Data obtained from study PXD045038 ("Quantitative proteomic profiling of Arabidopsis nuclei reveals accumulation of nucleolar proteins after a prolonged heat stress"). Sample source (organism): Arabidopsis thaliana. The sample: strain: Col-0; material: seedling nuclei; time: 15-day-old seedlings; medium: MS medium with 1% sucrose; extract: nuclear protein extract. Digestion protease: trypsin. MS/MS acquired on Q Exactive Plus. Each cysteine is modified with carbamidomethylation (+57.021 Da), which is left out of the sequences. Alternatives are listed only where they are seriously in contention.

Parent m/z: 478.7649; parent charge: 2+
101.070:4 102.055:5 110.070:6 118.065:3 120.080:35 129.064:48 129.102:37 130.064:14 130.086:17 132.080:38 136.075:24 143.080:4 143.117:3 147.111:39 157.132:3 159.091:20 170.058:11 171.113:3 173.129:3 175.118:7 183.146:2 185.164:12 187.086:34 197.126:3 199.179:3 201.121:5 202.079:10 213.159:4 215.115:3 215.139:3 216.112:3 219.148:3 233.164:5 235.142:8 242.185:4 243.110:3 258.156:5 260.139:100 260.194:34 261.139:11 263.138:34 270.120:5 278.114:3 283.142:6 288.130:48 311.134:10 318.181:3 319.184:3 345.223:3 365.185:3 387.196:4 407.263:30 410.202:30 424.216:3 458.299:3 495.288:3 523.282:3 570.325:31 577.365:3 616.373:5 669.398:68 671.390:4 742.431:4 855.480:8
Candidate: TWVYFLK
Reliability: 99%
Mods: none; Formula: C50H69N9O10; Precursor mass error: -1.6 ppm; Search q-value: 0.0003; Precursor neutral mass: 955.515 Da; Order taken from the database: none
Peaks accounted for: {"120.080": "imm(F)", "129.102": "y1-H2O", "130.086": "y1-NH3", "136.075": "imm(Y)", "147.111": "y1", "159.091": "imm(W)", "235.142": "VY-CO internal", "242.185": "y2-H2O", "260.139": "a2", "260.194": "y2", "263.138": "VY internal", "270.120": "b2-H2O", "283.142": "YF-CO internal", "288.130": "b2", "311.134": "YF internal", "387.196": "b3", "407.263": "y3", "410.202": "VYF internal", "570.325": "y4", "669.398": "y5", "855.480": "y6"}